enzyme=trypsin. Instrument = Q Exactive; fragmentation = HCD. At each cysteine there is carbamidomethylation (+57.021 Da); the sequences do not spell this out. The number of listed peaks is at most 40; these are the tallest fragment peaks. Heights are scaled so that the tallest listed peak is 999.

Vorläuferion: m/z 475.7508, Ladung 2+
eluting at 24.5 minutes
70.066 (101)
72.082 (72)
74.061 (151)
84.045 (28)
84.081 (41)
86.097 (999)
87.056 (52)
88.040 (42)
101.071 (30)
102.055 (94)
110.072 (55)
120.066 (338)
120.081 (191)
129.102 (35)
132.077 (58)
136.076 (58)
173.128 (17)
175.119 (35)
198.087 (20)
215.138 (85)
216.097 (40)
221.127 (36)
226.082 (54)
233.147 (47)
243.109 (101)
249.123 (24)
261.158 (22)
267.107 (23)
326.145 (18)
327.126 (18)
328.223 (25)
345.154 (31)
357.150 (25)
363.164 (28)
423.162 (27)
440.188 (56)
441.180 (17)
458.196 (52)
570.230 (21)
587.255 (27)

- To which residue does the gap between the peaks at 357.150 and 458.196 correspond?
  The distance between the peaks is 101.046, which fits the residue mass of threonine (T), 101.048.

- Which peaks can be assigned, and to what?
  120.066 [y1 +T], 233.147 [y2 +L], 243.109 [b2 +NQ], 357.150 [b3 +N], 458.196 [b4 +T], 102.055 [y1-H2O], 215.138 [y2-H2O], 328.223 [y3-H2O], 226.082 [b2-NH3], 440.188 [b4-H2O], 441.180 [b4-NH3], 587.255 [b5-H2O], 87.056 [a1], 198.087 [int. NT-H2O], 216.097 [int. NT], 221.127 [int. TF-CO], 249.123 [int. TF], 261.158 [int. FL], 345.154 [int. NTF-H2O], 363.164 [int. NTF], 74.061 [imm(T)], 84.045 [imm(Q-NH3)], 86.097 [imm(L/I)], 101.071 [imm(Q)], 120.081 [imm(F)]

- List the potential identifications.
  NQNTFLLT (confidence 98%)

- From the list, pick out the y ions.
  y1 and y2.

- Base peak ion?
  The peak at m/z 86.097 comes from imm(L/I), that is, the immonium ion of leucine or isoleucine.

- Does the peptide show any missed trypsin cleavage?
  The peptide contains none.

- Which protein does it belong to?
  Non-secretory ribonuclease (RNASE2, P10153), residues 66 to 73.